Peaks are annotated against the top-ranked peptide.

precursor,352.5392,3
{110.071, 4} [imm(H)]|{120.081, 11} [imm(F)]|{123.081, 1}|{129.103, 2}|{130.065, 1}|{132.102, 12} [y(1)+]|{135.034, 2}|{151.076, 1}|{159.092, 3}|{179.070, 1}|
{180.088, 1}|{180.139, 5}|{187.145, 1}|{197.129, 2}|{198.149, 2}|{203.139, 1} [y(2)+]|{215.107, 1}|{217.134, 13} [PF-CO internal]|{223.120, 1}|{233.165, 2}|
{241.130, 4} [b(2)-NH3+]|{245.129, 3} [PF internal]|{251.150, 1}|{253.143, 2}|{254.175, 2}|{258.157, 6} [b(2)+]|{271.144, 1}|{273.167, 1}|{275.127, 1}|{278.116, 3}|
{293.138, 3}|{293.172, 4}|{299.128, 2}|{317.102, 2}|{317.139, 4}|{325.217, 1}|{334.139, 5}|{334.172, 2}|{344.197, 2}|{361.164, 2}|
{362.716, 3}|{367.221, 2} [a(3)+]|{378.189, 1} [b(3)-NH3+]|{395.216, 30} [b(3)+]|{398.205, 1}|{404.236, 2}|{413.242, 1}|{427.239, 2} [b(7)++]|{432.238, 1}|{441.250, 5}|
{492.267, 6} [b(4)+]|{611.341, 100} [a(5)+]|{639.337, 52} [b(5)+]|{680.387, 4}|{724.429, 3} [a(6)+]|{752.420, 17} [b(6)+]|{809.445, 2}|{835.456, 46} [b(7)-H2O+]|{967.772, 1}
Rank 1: TRHPFLTAL, very high
Modified residues: none; Calculated monoisotopic mass: 1054.5924 Da; Matched intensity: 78%; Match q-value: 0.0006; Precursor neutral mass: 1054.596 Da

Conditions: Taxonomy: Homo sapiens. A protease was not used on the sample before the peptides were measured. Note that the instrument was Orbitrap Ascend.